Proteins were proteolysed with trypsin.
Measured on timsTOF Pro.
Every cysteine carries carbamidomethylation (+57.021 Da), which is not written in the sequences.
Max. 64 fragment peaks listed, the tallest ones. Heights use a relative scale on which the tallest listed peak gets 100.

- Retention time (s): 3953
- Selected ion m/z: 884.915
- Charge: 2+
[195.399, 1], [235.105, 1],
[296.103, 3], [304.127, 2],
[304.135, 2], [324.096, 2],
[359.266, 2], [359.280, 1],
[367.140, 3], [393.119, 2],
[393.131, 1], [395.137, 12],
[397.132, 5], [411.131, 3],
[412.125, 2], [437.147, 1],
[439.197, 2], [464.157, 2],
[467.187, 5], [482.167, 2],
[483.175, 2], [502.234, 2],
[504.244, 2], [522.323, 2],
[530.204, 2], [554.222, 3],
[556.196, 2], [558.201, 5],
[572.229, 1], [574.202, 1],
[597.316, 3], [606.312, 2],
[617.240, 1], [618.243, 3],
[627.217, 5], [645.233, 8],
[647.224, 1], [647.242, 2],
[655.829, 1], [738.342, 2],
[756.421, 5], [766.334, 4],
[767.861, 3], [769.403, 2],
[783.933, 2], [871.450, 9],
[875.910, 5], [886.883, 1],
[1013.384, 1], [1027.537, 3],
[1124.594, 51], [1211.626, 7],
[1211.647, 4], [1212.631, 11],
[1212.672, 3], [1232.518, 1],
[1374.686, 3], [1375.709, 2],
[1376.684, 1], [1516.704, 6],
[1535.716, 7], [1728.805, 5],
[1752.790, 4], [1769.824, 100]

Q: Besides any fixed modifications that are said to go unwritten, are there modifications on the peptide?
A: No modifications to list.

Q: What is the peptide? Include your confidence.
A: YACYSPGVDYAYVIK
Conf.: 99%

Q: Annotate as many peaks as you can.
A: 235.11 b2, 359.27 y3, 367.14 a3, 393.12 internal CYS-H2O, 395.14 b3, 411.13 internal CYS, 482.17 internal ACYS, 522.32 y4, 530.20 a4, 558.20 b4, 597.32 y11-H2O^2, 606.31 y11^2, 627.22 b5-H2O, 645.23 b5, 756.42 y6, 767.86 y13^2, 871.45 y7, 875.91 p-H2O^2, 1013.38 b9, 1027.54 y9, 1124.59 y10, 1211.63 y11, 1374.69 y12, 1516.70 y13-H2O